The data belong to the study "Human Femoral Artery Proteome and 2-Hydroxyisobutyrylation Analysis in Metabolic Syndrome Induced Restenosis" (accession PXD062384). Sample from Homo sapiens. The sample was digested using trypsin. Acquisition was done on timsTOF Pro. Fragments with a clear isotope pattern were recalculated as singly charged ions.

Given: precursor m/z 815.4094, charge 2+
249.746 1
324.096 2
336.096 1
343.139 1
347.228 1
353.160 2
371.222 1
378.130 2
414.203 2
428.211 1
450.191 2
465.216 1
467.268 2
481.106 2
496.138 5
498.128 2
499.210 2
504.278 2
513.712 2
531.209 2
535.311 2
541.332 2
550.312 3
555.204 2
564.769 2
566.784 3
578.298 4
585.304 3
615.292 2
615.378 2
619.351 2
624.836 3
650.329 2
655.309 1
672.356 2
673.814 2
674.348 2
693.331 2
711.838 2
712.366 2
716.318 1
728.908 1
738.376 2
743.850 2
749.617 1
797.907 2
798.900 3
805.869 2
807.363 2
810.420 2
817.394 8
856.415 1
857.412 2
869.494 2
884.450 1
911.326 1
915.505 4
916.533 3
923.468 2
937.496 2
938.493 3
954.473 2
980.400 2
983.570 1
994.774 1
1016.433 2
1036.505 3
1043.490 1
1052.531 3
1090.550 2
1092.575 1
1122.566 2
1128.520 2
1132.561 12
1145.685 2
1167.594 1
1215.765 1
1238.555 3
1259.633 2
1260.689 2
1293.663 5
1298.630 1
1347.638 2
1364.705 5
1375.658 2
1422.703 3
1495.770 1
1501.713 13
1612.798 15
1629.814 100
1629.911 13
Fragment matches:
615.378,y6
915.505,y8 +HY
1052.531,y9 +D[+21.9819]
1293.663,y11 +QI
1364.705,y12 +A
465.216,b4
578.298,b5 +I
1128.520,b9
564.769,b9²⁺
1298.630,b11 +GL
674.348,y12-NH3²⁺
738.376,y13-NH3²⁺
499.210,b8-H2O²⁺
550.312,a5
1629.814,precursor
Rank 1: HQAQIDHYLGLANK + a sodium ion in place of a proton (+21.982 Da) (site open)
How sure: weak
Precursor neutral mass: 1628.804 Da